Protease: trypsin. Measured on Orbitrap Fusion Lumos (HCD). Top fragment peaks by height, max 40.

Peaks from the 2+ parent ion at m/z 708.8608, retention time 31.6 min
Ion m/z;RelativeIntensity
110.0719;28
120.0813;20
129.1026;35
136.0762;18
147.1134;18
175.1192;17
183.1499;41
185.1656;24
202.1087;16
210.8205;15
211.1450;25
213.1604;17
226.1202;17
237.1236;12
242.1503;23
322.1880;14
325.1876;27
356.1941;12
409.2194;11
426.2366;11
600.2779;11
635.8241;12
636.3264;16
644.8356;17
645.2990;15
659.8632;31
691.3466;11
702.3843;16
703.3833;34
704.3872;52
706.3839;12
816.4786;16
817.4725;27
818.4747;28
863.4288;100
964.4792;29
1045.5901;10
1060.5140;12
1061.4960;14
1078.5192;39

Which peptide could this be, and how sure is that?
GAPLNTPVTEDRF (very strong)

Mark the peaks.
imm(F) 120.08; b3 226.12; y2 322.19; PLN internal 325.19; PLNT internal 426.24; y11-H2O++ 635.82; y11-NH3++ 636.33; y11++ 644.84; y7 863.43; y8 964.48; y9-H2O 1060.51; y9-NH3 1061.50; y9 1078.52

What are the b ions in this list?
b3.

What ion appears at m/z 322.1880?
That peak, m/z 322.1880, is y2: the last 2 residues (RF), charge 1+.